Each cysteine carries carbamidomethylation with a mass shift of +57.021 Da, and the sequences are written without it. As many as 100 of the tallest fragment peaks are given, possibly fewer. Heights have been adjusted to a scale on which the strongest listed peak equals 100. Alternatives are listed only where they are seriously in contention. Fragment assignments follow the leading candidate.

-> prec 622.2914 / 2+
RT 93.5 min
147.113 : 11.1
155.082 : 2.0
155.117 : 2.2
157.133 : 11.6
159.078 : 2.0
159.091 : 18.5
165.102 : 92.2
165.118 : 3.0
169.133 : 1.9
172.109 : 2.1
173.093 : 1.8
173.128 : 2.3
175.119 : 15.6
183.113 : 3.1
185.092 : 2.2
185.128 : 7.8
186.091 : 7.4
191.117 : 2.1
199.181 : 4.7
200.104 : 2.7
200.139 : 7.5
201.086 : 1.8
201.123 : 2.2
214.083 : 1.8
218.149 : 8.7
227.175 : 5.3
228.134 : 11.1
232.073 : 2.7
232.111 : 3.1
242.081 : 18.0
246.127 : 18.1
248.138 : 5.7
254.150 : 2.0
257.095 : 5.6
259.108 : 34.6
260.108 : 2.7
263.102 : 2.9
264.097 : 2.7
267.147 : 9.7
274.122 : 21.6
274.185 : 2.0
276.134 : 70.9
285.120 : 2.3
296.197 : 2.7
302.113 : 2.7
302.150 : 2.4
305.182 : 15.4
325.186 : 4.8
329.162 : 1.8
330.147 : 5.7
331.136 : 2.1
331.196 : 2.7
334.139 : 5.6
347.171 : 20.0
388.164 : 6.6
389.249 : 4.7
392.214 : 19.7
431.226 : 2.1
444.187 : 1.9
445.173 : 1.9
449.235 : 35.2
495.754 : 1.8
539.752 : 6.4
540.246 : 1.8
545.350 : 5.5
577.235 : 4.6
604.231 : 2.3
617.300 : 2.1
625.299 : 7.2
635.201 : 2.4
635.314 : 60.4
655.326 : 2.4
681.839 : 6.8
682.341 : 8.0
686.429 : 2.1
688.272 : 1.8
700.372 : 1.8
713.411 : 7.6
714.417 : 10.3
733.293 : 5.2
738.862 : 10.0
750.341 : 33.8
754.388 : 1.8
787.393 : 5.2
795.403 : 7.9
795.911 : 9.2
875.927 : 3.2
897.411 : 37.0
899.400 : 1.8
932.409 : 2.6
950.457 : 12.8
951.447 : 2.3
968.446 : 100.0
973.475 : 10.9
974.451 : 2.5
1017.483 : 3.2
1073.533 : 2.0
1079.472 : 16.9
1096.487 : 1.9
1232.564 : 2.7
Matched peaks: 147.11 (y_1), 218.15 (y_2), 305.18 (y_3), 392.21 (y_4), 449.24 (y_5), 635.31 (y_6), 750.34 (y_7), 897.41 (y_8), 968.45 (y_9), 276.13 (b_2), 347.17 (b_3), 200.14 (y_2-H2O), 201.12 (y_2-NH3), 431.23 (y_5-H2O), 617.30 (y_6-H2O), 539.75 (y_10-H2O++), 540.25 (y_10-NH3++), 259.11 (b_2-NH3), 329.16 (b_3-H2O), 330.15 (b_3-NH3), 248.14 (a_2), 159.08 (internal SA), 172.11 (internal QA-CO), 200.10 (internal QA), 263.10 (internal FD), 302.11 (internal DW), 334.14 (internal AFD), 159.09 (immonium W)
Candidates, best first:
#1 FQAFDWGSSAK (prob. 99%)
Explained intensity: 53%; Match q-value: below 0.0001

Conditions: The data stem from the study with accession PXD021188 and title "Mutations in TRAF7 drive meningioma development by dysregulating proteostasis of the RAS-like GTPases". Sample from Homo sapiens. Sample details: material: primary meningeal cells; extract: tryptic digest, total proteome. Digestion was done with trypsin. Measurements were performed with Q Exactive HF as the instrument.